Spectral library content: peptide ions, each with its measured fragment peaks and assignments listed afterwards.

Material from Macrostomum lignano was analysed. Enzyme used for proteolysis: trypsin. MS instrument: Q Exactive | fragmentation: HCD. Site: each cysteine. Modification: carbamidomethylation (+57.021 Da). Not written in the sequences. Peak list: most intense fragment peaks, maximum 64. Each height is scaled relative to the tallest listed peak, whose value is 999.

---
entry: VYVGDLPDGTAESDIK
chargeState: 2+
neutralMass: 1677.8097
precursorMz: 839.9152
mass: [110.072,129.102,130.086,133.043,136.076,147.113,159.092,169.097,175.119,178.053,187.087,201.123,209.504,209.514,210.026,213.087,213.159,235.144,260.197,263.139,270.108,272.124,286.140,303.206,315.146,317.186,331.202,332.172,353.146,357.214,362.207,371.156,373.220,377.146,385.209,435.188,442.193,449.203,462.257,475.176,484.277,488.250,503.250,516.746,520.276,534.255,548.273,571.235,591.297,619.347,662.337,755.282,773.296,820.407,828.441,886.378,935.437,988.469,1014.478,1032.486,1145.567,1260.586,1317.622,1416.688]
abundance: [40,70,42,49,631,96,198,42,55,92,22,43,31,332,58,34,37,999,145,912,37,431,91,40,106,22,62,66,36,145,57,42,110,21,100,112,39,48,126,43,36,33,44,57,60,68,65,72,70,47,84,47,226,208,303,60,70,41,81,814,95,48,152,87]
assignment: [null,"y1-H2O+","y1-NH3+",null,"imm. Y","y1+",null,null,null,null,null,null,null,null,null,"int PD",null,"a2+","y2+","b2+","int PDG","int VGD","int GDL",null,null,null,null,null,null,"y3-H2O+","b3+","int PDGT",null,null,"int VGDL","int YVGD","int PDGTA",null,"y4+",null,null,null,null,"y10++",null,"b5+",null,"int PDGTAE","y5+",null,"y6+",null,null,"y8+",null,null,"y9+",null,"y10-H2O+","y10+","y11+","y12+","y13+","y14+"]
Probability correct: 99%

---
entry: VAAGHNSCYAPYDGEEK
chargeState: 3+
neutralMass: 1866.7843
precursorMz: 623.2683
mass: [110.071,115.021,119.049,129.102,130.086,133.043,136.076,141.102,143.118,144.048,147.113,160.043,162.058,171.113,175.119,176.020,178.053,180.049,187.108,194.030,210.025,232.092,233.128,240.134,258.145,261.123,266.124,276.155,284.088,302.098,327.669,353.667,376.150,385.174,387.187,417.171,419.184,421.201,436.229,462.219,466.705,534.219,550.272,562.213,577.246,599.234,627.230,637.304,691.257,698.267,706.326,740.308,757.373,762.295,779.324,790.292,797.335,819.352,837.361,861.329,908.399,932.367,960.399,1031.439]
abundance: [97,51,33,143,54,93,999,38,270,76,116,126,34,222,46,95,723,39,32,51,223,38,168,45,112,57,45,122,31,38,66,40,98,63,33,33,169,47,38,217,114,40,37,89,206,41,30,42,61,46,105,166,103,32,50,34,205,57,676,70,91,42,78,33]
assignment: ["imm. H",null,null,"y1-H2O+","y1-NH3+","imm. C(cam)","imm. Y",null,"a2+",null,"y1+",null,null,"b2+",null,null,null,null,null,null,null,null,"int PY-CO",null,"y2-H2O+","int PY","int AGH","y2+","int DGE-H2O","int DGE",null,null,"int PYD",null,"y3-H2O+",null,"y7++",null,"b5+","y4+",null,null,"b6+","int PYDGE","y5+",null,null,"b7+","int PYDGEE",null,null,"y6+",null,null,"b8-H2O+",null,"b8+","y7-H2O+","y7+",null,"y8+",null,"b9+","b10+"]
Probability correct: 99%

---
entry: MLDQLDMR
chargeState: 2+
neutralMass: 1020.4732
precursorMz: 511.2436
mass: [101.071,104.053,120.081,129.103,136.076,138.205,157.109,158.092,159.092,172.116,173.129,175.119,178.053,183.113,200.103,201.124,210.026,212.022,214.017,217.137,229.118,244.093,245.132,303.349,306.159,357.177,404.160,421.186,472.204,518.974,536.316,551.330,645.304,662.330,750.815,750.875,760.334,777.357,820.431,890.441]
abundance: [40,560,259,67,147,35,35,39,40,458,262,269,39,39,57,60,124,242,41,999,56,120,159,76,950,47,35,135,39,40,42,68,39,231,45,48,49,615,134,251]
assignment: ["imm. Q","imm. M",null,null,null,null,"y1-H2O+","y1-NH3+",null,null,null,"y1+",null,null,null,"int LD-CO",null,null,null,"a2+","int LD","int DQ","b2+",null,"y2+","int LDQ","y3-NH3+","y3+","int DQLD",null,null,null,"y5-NH3+","y5+",null,null,"y6-NH3+","y6+",null,"y7+"]
Probability correct: 99%